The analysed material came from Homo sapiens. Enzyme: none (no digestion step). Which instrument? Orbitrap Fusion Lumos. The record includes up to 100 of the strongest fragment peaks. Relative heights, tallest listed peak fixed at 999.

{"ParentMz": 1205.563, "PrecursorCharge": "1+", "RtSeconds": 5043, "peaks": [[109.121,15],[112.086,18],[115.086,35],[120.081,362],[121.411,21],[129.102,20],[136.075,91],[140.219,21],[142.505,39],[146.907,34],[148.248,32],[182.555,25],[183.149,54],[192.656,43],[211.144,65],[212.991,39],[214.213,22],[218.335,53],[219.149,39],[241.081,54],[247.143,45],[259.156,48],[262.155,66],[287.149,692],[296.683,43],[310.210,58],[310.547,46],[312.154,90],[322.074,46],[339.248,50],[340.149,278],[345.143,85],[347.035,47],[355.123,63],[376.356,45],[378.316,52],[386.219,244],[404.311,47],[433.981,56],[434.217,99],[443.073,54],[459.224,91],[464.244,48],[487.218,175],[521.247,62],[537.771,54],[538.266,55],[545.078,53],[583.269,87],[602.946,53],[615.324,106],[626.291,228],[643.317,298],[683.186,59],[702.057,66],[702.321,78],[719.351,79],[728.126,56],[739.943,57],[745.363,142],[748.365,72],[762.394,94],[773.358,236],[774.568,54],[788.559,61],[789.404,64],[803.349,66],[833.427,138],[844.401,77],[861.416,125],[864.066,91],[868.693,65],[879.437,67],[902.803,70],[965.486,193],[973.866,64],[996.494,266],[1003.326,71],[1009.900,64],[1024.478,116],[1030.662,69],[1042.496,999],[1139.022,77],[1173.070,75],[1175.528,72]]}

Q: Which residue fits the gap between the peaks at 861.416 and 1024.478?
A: Difference 163.062, in line with tyrosine (Y) (residue mass 163.063).

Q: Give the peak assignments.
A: 345.143 is y2; 719.351 is y5; 965.486 is y7; 241.081 is b2; 340.149 is b3; 487.218 is b4; 643.317 is b5; 861.416 is b7; 1024.478 is b8; 702.321 is y5-NH3; 626.291 is b5-NH3; 773.358 is b6-NH3; 844.401 is b7-NH3; 312.154 is a3; 459.224 is a4; 615.324 is a5; 833.427 is a7; 996.494 is a8; 112.086 is imm(R-NH3); 120.081 is imm(F); 136.075 is imm(Y)

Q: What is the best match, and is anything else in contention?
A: (pyro)-QEVFRFAYY, confident, 99%

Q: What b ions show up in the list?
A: b2, b3, b4, b5, b7 and b8.